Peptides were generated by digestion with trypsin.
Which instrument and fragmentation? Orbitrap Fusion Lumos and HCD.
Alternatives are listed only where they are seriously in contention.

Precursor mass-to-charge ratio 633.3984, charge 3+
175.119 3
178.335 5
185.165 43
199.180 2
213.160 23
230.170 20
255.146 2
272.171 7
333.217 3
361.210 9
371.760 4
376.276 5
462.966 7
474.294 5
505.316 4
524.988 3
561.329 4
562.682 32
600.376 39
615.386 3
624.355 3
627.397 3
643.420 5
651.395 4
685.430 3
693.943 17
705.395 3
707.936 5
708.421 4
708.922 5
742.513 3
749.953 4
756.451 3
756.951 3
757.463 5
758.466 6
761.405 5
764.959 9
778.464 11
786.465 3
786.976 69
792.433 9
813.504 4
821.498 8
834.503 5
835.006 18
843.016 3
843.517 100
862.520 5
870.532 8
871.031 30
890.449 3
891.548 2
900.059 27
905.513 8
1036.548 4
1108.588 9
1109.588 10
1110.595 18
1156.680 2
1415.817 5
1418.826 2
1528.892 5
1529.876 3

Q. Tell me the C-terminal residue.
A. R, that is, arginine.

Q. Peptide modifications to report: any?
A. Yes, it is modified: a TMT 6/10/11-plex tag on K8 and a TMT 6/10/11-plex tag on K10.

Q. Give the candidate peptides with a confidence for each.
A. {"VLLGETGK[+229.1629]EK[+229.1629]LPR": "99%"}

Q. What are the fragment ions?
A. y1 +R = 175.119; y2 +P = 272.171; y4 +K[+229.1629]L = 742.513; y4^2 = 371.760; y7^2 +GK[+229.1629]E = 643.420; y8^2 +T = 693.943; y9^2 +E = 758.466; y10^2 +G = 786.976; y10^3 = 524.988; y11^2 +L = 843.517; y11^3 = 562.682; y12^2 +L = 900.059; y12^3 = 600.376; b2 +VL = 213.160; b9 = 1156.680; b10^2 +K[+229.1629] = 757.463; y2-17 = 255.146; y8-17^2 = 685.430; y9-17^2 = 749.953; y10-17^2 = 778.464; y11-17^2 = 835.006; y12-17^2 = 891.548; b8-18^2 = 505.316; a2 = 185.165; precursor-18^3 = 627.397; intact tag = 230.170